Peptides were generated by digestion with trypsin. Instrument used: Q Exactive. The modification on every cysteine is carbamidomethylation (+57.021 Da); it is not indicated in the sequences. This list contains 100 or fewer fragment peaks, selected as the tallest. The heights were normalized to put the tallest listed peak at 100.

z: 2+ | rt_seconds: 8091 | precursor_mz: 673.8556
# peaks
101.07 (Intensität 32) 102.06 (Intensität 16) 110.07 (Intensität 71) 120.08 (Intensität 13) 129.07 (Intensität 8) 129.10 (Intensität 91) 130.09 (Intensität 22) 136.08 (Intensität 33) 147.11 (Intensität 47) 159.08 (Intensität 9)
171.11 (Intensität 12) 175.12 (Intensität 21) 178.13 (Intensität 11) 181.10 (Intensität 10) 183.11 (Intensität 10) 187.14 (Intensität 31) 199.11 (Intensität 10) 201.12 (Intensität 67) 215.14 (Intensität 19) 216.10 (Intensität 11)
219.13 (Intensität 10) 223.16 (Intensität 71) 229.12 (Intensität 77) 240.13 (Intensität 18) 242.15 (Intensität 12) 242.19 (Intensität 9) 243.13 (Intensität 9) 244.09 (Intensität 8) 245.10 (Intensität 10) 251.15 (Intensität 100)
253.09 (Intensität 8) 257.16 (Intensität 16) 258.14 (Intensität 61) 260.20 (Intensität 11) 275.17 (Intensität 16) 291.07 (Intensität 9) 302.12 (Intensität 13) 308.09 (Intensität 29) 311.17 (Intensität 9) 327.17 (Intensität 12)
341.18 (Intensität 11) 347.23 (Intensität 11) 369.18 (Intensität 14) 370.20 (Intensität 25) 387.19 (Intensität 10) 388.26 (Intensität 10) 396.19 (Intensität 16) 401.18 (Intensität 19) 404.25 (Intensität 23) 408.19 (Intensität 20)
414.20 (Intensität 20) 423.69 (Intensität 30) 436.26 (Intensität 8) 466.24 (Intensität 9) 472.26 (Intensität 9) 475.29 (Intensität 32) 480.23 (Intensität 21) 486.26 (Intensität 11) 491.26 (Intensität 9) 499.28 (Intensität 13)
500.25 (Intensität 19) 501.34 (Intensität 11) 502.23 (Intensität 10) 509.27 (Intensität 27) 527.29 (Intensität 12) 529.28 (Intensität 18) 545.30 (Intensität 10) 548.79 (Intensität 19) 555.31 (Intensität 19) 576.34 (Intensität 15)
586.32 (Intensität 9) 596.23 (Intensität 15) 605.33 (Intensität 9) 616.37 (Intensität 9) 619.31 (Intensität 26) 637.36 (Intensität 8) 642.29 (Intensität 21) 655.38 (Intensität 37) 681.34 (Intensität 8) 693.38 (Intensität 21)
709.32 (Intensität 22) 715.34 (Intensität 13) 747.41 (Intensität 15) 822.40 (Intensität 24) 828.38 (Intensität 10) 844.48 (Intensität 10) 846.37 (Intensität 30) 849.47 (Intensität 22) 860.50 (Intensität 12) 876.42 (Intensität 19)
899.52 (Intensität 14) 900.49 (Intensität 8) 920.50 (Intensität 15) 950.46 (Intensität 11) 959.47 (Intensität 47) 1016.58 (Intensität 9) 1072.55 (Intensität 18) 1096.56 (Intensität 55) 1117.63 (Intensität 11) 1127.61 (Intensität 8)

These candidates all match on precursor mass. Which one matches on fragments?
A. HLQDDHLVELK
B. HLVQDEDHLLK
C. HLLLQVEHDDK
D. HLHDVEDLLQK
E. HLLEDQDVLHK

Pick D, HLHDVEDLLQK.

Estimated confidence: 99%
Peak assignments: [(101.07, "Q immonium"), (102.06, "E immonium"), (110.07, "H immonium"), (129.10, "y1-18"), (130.09, "y1-17"), (147.11, "y1"), (223.16, "a2"), (251.15, "b2"), (257.16, "y2-18"), (258.14, "y2-17"), (275.17, "y2"), (370.20, "b3-18"), (388.26, "y3"), (423.69, "b7(2+)"), (480.23, "b8(2+)"), (501.34, "y4"), (548.79, "y9(2+)"), (605.33, "y10(2+)"), (616.37, "y5"), (844.48, "y7"), (846.37, "b7"), (959.47, "b8"), (1072.55, "b9"), (1096.56, "y9")]